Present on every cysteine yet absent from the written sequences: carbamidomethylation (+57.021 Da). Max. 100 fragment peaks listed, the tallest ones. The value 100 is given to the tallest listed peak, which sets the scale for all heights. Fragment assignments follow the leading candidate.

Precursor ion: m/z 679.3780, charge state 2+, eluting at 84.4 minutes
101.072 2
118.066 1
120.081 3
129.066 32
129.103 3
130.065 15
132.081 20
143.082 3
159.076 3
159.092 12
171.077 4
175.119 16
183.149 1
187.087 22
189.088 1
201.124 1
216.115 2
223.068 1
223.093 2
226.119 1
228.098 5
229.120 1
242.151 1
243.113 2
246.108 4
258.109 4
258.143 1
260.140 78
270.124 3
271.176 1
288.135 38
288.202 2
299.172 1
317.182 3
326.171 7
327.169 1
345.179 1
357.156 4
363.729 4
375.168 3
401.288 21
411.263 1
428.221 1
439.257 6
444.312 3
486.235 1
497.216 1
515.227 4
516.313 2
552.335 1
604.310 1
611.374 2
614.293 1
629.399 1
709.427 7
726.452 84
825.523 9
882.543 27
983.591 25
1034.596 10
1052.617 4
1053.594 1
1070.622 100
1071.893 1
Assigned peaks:
- y1 +R, 175.119
- y2 +L, 288.202
- y3 +L, 401.288
- y4 +D, 516.313
- y5 +L, 629.399
- y6 +P, 726.452
- y6++, 363.729
- y7 +V, 825.523
- y8 +G, 882.543
- y9 +T, 983.591
- y10 +S, 1070.622
- b2 +TW, 288.135
- b3 +S, 375.168
- y2-NH3, 271.176
- y6-NH3, 709.427
- y10-H2O, 1052.617
- y10-NH3, 1053.594
- b2-H2O, 270.124
- b3-H2O, 357.156
- b5-H2O, 515.227
- b6-H2O, 614.293
- a2, 260.140
- int(TG), 159.076
- int(ST-H2O), 171.077
- int(ST), 189.088
- int(LD-CO), 201.124
- int(STG-H2O), 228.098
- int(LD), 229.120
- int(STG), 246.108
- int(TGV), 258.143
- int(PLD), 326.171
- int(STGV), 345.179
- int(PLDL), 439.257
- imm(W), 159.092
Assignment: TWSTGVPLDLLR (confident)
Mods: none; Precursor mass error: +1.0 ppm; Backbone bonds with an ion: 10 of 11; Organism: Homo sapiens; Observed mass: 1356.741 Da; Order not fixed by the main ion series: T1-W2

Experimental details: Taxon: Homo sapiens. Sample details: material: liver tissue; method: LC-MS/MS, Q Exactive HF. Peptide fragmentation: HCD.